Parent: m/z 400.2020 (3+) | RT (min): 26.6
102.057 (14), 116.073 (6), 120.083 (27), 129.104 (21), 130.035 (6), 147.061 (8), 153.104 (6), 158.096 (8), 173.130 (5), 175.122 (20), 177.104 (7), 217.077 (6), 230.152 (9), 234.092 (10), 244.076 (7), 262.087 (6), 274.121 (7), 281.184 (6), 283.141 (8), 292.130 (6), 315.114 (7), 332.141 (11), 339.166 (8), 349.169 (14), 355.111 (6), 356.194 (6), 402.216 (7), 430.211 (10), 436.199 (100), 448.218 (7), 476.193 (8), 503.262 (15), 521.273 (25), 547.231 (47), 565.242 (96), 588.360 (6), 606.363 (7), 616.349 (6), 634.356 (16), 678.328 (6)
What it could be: {"TKGFSLESC[+71.0371]R": "90%"}
Species: Homo sapiens
Annotated peaks:
102.057 14 ?
116.073 6 ?
120.083 27 imm. F
129.104 21 ?
130.035 6 ?
147.061 8 ?
153.104 6 ?
158.096 8 y1-NH3
173.130 5 ?
175.122 20 y1
177.104 7 ?
217.077 6 ?
230.152 9 b2
234.092 10 internal SC[+71.0371]-CO
244.076 7 internal SC[+71.0371]-H2O
262.087 6 internal SC[+71.0371]
274.121 7 y4-H2O++
281.184 6 ?
283.141 8 ?
292.130 6 internal GFS
315.114 7 ?
332.141 11 y2-NH3
339.166 8 ?
349.169 14 y2
355.111 6 ?
356.194 6 ?
402.216 7 ?
430.211 10 ?
436.199 100 y3
448.218 7 ?
476.193 8 ?
503.262 15 b5-H2O
521.273 25 b5
547.231 47 y4-H2O
565.242 96 y4
588.360 6 ?
606.363 7 a6
616.349 6 b6-H2O
634.356 16 b6
678.328 6 y5

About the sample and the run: Sample from Homo sapiens. In vitro proteolysis assay in which troponin T was digested by calpain-1 or calpain-2 for different times, and autolysis and cross-cleavage of calpains were examined. Digests were labelled with iTRAQ and analysed by LC-MS/MS to map cleavage sites and compare time courses between isoforms. The proteins underwent trypsin digestion. Spectra were acquired on TripleTOF 5600.